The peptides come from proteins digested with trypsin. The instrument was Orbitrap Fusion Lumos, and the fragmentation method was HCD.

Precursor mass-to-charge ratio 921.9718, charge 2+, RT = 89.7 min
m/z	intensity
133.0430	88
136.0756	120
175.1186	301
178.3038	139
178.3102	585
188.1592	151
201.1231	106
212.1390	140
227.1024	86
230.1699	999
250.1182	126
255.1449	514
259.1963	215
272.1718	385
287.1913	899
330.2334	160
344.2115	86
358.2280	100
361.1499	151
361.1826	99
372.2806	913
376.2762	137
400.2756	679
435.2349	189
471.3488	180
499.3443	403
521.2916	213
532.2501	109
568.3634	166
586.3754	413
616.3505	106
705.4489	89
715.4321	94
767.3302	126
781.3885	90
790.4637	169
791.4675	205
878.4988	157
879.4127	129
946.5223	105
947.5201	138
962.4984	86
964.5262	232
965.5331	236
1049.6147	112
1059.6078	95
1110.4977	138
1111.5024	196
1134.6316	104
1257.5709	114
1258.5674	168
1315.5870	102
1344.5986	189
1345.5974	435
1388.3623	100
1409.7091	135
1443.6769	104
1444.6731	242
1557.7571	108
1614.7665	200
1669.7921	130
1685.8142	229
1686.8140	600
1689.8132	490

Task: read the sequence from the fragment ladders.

The 2+ precursor at m/z 921.9718 corresponds to a neutral mass of 1841.929 Da.

y series, read from the C-terminus, beginning at water plus a proton (19.018):
y1 175.1186: +156.1008 = R
y2 272.1718: +97.0532 = P
y3 435.2349: +163.0631 = Y
y(n) 879.4127: +444.1778 = an unresolved gap
y(n) 1110.4977: +231.0850 = a gap that could be A + C(+57.02)
y(n) 1257.5709: +147.0732 = F
y(n) 1344.5986: +87.0277 = S
y(n) 1443.6769: +99.0783 = V
Remaining mass between the last y ion and MH+: 399.26 = a gap that could be A + V, or G + L/I, after taking off the terminal +229.16

b series, N-terminal residue first, counted from a proton (1.007):
b1 287.1913: +286.1840 = G with the terminal +229.16
b2 400.2756: +113.0843 = L/I
b3 499.3443: +99.0687 = V
b4 586.3754: +87.0311 = S
b6 790.4637: +204.0883 = a gap that could be F + G
b8 964.5262: +174.0625 = tentatively S + S
b10 1134.6316: +170.1054 = a gap that could be A + V, or G + L/I

Given the precursor mass, the b ion at 790.4637 and the y ion at 1110.4977 break bonds that are 57.02 apart: G
Given the precursor mass, the b ion at 1134.6316 and the y ion at 435.2349 break bonds that are 274.08 apart: a gap that could be C(+57.02) + N

Result: [TMT6plex]-GLVSFG<gap 174.0625><gap 170.1054><gap 274.08>YPR, incomplete where a mass is shown. L = Leu or Ile.

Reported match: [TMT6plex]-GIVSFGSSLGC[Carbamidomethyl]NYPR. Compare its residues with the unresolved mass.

174.0625 = SS (calculated 174.064)
170.1054 = LG (calculated 170.106)
274.08 = C[Carbamidomethyl]N (calculated 274.074)
Total: 1841.930 Da calculated, 1841.929 Da from the precursor.

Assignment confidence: almost certain
Explained peaks:
m/z 133.04: immonium C(cam)
m/z 136.08: immonium Y
m/z 175.12: y1
m/z 201.12: SL internal
m/z 230.17: intact tag
m/z 255.14: y2-NH3
m/z 259.20: a1
m/z 272.17: y2
m/z 287.19: b1
m/z 372.28: a2
m/z 400.28: b2
m/z 435.23: y3
m/z 471.35: a3
m/z 499.34: b3
m/z 532.25: y4-NH3
m/z 568.36: b4-H2O
m/z 586.38: b4
m/z 715.43: b5-H2O
m/z 790.46: b6
m/z 879.41: y7
m/z 946.52: b8-H2O
m/z 964.53: b8
m/z 965.53: b8 iso1
m/z 1059.61: b9-H2O
m/z 1110.50: y10
m/z 1134.63: b10
m/z 1257.57: y11
m/z 1258.57: y11 iso1
m/z 1344.60: y12
m/z 1443.68: y13